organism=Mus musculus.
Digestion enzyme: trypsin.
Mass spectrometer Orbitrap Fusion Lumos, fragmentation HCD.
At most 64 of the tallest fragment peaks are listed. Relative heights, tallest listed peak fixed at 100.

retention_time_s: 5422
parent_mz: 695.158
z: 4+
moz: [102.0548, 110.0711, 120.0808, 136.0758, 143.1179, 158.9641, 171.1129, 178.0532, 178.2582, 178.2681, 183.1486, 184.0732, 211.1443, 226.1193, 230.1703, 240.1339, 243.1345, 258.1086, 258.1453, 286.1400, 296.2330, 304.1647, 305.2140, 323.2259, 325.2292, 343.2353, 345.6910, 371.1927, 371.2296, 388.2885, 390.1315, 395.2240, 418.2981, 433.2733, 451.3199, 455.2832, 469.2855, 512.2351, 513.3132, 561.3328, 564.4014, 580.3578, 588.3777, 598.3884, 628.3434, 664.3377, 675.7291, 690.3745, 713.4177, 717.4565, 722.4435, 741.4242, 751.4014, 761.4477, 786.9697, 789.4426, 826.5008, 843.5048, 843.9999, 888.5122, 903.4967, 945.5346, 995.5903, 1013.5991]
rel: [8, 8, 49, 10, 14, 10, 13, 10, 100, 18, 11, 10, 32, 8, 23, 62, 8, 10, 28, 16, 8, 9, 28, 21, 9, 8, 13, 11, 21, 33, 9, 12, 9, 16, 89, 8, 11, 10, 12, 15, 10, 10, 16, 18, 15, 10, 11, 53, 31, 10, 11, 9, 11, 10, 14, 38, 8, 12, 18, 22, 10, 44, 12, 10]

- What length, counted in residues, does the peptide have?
  Number of residues: 16.

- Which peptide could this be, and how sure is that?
  (tmtpro)-QQEVVGFLEANK(tmtpro)IDFK(tmtpro), probability 0.99

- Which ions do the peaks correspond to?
  y1 = 451.3199 | b3 = 690.3745 | immonium F = 120.0808 | b6 = 945.5346 | b4 = 789.4426 | y3 = 713.4177 | cleaved tag = 305.2140 | b5 = 888.5122 | y9 2+ iso1 = 843.9999 | y2 = 598.3884 | b1 = 433.2733 | b2 = 561.3328 | y8 2+ = 786.9697 | y9 2+ = 843.5048 | y7 2+ = 722.4435 | a4 = 761.4477 | int. VGF = 304.1647 | immonium E = 102.0548 | y4 = 826.5008

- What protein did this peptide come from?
  SH3 domain-binding glutamic acid-rich protein (Sh3bgr, Q9WUZ7), residues 20 to 35.

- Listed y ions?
  y1, y2, y3, y4, y7, y8 and y9.

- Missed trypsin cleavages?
  1 (after K12).

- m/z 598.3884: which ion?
  Ion y2 is the peak at m/z 598.3884: the last 2 residues (FK), charge 1+.